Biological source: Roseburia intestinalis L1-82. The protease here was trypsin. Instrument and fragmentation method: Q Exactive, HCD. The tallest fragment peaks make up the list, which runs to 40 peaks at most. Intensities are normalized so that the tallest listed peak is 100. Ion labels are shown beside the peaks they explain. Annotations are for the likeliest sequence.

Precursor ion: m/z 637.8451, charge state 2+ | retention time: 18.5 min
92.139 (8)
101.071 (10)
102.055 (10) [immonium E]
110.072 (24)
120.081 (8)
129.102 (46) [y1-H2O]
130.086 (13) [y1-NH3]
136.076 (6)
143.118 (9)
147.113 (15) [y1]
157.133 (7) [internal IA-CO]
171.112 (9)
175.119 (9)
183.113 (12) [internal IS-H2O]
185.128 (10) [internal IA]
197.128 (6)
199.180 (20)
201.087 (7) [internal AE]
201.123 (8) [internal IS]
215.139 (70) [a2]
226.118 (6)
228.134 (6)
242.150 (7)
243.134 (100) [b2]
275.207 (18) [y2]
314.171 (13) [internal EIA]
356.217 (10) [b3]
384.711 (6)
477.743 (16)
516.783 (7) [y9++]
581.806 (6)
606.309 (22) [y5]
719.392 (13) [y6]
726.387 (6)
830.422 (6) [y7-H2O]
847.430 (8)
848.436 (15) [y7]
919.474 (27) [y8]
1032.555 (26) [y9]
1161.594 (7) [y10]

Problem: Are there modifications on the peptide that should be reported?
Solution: No.

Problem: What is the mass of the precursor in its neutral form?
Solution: The m/z less the proton mass (1.00728), all multiplied by 2, is 1273.676 Da.

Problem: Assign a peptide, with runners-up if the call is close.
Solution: IEIAEISEDKK 0.99

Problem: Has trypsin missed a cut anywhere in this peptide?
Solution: No cut occurred after K10, so the count is 1.